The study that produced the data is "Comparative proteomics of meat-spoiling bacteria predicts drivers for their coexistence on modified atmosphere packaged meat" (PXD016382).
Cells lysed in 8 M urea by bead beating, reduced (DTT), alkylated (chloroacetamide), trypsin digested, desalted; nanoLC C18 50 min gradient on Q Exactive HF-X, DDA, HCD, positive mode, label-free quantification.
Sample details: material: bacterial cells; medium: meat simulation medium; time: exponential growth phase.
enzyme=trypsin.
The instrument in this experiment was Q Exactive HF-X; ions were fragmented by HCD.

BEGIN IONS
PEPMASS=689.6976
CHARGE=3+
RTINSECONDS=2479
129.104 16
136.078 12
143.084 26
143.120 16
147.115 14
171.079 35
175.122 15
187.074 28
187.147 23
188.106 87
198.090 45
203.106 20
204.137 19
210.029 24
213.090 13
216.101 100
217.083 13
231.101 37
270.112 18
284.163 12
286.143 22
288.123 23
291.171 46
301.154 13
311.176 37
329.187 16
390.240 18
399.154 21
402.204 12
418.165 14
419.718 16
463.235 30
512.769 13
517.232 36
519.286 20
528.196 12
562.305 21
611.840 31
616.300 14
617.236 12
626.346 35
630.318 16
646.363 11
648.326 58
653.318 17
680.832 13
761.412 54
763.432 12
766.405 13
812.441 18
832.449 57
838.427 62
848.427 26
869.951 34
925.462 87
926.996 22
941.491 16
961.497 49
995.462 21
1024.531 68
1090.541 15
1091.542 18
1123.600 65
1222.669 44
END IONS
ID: NTIDTSNVVVVSPDHGGVTR [0.99]
Chemical formula: C86H143N27O32; Theoretical neutral mass: 2066.0392 Da; Share of listed intensity explained: 49%; Bond coverage: 10 of 19; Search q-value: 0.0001; Taxon: Brochothrix thermosphacta; Stretches of unproven order: N1-T2, T5-V8, P13-D14, H15-T19
Identified fragments:
- 175.122: y1
- 626.346: y6
- 838.427: y8
- 419.718: y8 2+
- 925.462: y9
- 463.235: y9 2+
- 1024.531: y10
- 512.769: y10 2+
- 1123.600: y11
- 562.305: y11 2+
- 1222.669: y12
- 611.840: y12 2+
- 812.441: y16 2+
- 869.951: y17 2+
- 216.101: b2
- 329.187: b3
- 198.090: b2-H2O
- 311.176: b3-H2O
- 188.106: a2
- 213.090: int. PD
- 217.083: int. DT
- 284.163: int. VSP
- 301.154: int. SNV
- 402.204: int. TSNV
- 418.165: int. DTSN